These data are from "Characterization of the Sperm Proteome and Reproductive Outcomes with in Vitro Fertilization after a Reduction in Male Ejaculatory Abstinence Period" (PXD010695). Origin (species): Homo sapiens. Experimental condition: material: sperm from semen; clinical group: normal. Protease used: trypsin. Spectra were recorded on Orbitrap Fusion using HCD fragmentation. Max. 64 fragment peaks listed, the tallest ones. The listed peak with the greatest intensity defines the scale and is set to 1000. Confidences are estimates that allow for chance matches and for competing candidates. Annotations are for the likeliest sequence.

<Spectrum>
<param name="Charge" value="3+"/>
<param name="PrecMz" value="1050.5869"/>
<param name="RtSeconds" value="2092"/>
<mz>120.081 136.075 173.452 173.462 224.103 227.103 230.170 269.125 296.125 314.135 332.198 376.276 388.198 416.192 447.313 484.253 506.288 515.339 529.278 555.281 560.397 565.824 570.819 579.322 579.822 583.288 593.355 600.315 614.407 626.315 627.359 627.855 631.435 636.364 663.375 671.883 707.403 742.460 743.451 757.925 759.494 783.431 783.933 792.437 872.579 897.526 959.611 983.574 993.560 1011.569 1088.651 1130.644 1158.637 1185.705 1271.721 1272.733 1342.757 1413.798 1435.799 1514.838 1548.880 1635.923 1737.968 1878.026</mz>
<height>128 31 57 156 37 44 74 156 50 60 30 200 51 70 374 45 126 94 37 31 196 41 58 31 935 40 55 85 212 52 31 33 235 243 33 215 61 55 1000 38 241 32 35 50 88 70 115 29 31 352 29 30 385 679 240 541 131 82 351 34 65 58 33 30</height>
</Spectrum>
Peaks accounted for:
mz,ion
120.081,imm. F
136.075,imm. Y
227.103,internal EP
230.170,tag ion
269.125,internal PGN
296.125,internal SPE-H2O
314.135,internal SPE
332.198,internal FIA
376.276,y1
416.192,internal PGNF
447.313,y2
515.339,b3
529.278,internal PGNFI
555.281,internal PESIQ
560.397,y3
593.355,y9^2
600.315,internal PGNFIA
614.407,b4
626.315,internal PESIQA
631.435,y4
742.460,y5-NH3
743.451,b5
759.494,y5
872.579,y6
897.526,b7
959.611,y7
983.574,a8
993.560,b8-H2O
1011.569,b8
1088.651,y8
1130.644,a9
1158.637,b9
1185.705,y9
1271.721,b10
1272.733,y10
1342.757,b11
1413.798,b12
1435.799,y11
1514.838,b13
1548.880,y12
1635.923,y13
1878.026,b16
Best candidate: [TMT6plex]-VSVVEPGNFIAATSLYSPESIQAIAK[TMT6plex] (99%)
Modifications: a TMT 6/10/11-plex tag on the N-terminus and a TMT 6/10/11-plex tag on K26; Precursor mass error: -1.2 ppm; Matched intensity: 74%; Backbone bonds with an ion: 22 of 25; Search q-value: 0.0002; Taxon: Homo sapiens; Neutral mass: 3148.739 Da; Residues whose order the peaks leave open: V1-V3, P6-G7